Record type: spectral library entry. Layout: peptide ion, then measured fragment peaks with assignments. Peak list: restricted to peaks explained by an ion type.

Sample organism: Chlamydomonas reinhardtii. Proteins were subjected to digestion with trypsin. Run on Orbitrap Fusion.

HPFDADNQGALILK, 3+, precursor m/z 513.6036
(129.102 m/z, 0.24) y1-H2O
(130.086 m/z, 0.26) y1-NH3
(147.113 m/z, 0.52) y1
(235.119 m/z, 0.56) b2
(260.197 m/z, 1.00) y2
(355.234 m/z, 0.32) int. GALI
(364.177 m/z, 0.18) b3-H2O
(373.281 m/z, 0.31) y3
(390.158 m/z, 0.18) b7-H2O^2+
(486.365 m/z, 0.42) y4
(497.214 m/z, 0.41) b4
(550.240 m/z, 0.24) b5-H2O
(568.251 m/z, 0.55) b5
(614.424 m/z, 0.96) y6
(665.268 m/z, 0.25) b6-H2O
(683.279 m/z, 0.42) b6
ID confidence: very high

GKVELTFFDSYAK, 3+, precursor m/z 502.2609
(120.081 m/z, 1.00) immonium F
(147.113 m/z, 0.10) y1
(200.139 m/z, 0.11) y2-H2O
(218.149 m/z, 0.22) y2
(468.244 m/z, 0.21) y4
(527.317 m/z, 0.12) b5
(583.271 m/z, 0.47) y5
(610.354 m/z, 0.18) b6-H2O
(628.366 m/z, 0.21) b6
(730.340 m/z, 0.65) y6
(877.408 m/z, 0.22) y7
ID confidence: very high

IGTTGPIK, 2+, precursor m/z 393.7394
(129.102 m/z, 0.13) y1-H2O
(130.086 m/z, 0.12) y1-NH3
(143.118 m/z, 0.12) a2
(147.113 m/z, 0.17) y1
(171.113 m/z, 0.15) b2
(328.193 m/z, 0.08) y7-H2O^2+
(357.249 m/z, 0.12) y3
(384.734 m/z, 0.09) prec-H2O^2+
(414.270 m/z, 0.21) y4
(509.272 m/z, 0.12) b6-H2O
(515.318 m/z, 0.21) y5
(616.366 m/z, 0.16) y6
(655.378 m/z, 0.29) y7-H2O
(673.388 m/z, 1.00) y7
ID confidence: very high

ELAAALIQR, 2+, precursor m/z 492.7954
(86.097 m/z, 0.87) immonium L/I
(101.071 m/z, 1.00) immonium Q
(158.092 m/z, 0.34) y1-NH3
(175.118 m/z, 0.17) y1
(215.140 m/z, 0.58) a2
(243.134 m/z, 0.13) b2
(296.159 m/z, 0.34) b3-H2O
(416.262 m/z, 0.28) y3
(529.345 m/z, 0.47) y4
(600.382 m/z, 0.51) y5
(671.416 m/z, 0.38) y6
(742.458 m/z, 0.54) y7
ID confidence: very high